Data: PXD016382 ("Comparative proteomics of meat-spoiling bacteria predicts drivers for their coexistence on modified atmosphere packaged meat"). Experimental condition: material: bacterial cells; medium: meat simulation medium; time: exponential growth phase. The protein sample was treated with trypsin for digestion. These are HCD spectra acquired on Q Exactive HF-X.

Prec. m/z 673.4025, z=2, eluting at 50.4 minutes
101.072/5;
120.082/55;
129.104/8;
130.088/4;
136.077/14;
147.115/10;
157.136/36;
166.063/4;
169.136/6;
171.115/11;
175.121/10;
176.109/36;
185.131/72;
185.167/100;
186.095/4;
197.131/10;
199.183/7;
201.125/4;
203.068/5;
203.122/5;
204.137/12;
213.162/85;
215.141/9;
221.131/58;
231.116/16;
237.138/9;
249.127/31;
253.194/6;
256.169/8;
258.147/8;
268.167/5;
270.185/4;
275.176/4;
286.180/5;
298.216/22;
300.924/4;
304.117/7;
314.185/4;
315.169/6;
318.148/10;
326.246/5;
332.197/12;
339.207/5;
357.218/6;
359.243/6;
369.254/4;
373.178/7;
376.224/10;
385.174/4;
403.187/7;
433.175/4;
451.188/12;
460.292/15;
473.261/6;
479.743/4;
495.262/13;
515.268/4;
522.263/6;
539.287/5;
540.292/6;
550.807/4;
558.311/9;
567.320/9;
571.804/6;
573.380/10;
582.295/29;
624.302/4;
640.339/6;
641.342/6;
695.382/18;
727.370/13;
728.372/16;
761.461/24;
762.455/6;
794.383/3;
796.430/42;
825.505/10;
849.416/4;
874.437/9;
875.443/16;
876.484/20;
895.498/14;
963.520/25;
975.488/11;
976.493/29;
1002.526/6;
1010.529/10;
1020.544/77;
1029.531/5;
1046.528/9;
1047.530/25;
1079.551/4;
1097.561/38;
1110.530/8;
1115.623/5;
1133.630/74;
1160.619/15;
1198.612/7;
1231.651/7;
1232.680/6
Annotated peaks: y1+ +R at 175.12, y3+ +AI at 359.24, y4+ +T at 460.29, y5+ +L at 573.38, y7+ +ST at 761.46, y8+ +D at 876.48, y9+ +S at 963.52, y10+ +G at 1020.54, y11+ +L at 1133.63, y11++ at 567.32, b2+ +LV at 213.16, b3+ +L at 326.25, y9-H2O++ at 473.26, y10-H2O+ at 1002.53, y11-H2O+ at 1115.62, y11-H2O++ at 558.31, a2+ at 185.17, internal LGS at 258.15, internal LTA-H2O at 268.17, internal VLG at 270.19, internal LTA at 286.18, internal DST at 304.12, internal VLGS at 357.22, internal LGSD at 373.18
Plausible peptides:
- LVLGSDSTLTAIR: very likely
Elemental formula: C58H104N16O20
Precursor error: +21.7 ppm
Explained intensity: 35%
Neutral mass: 1344.790 Da
Residues the ladder does not order: L1-V2, S7-T8, A11-I12
Another precursor seems to contribute: FTSDVTLSYQGK (2+, m/z 673.34): y1+ at 147.12, y2+ at 204.14, b2+ at 249.13, y3+ at 332.20, b4+ at 451.19, y4+ at 495.26, y5+ at 582.30, y6+ at 695.38, y7+ at 796.43, y8+ at 895.50, y9+ at 1010.53, y10+ at 1097.56, y11+ at 1198.61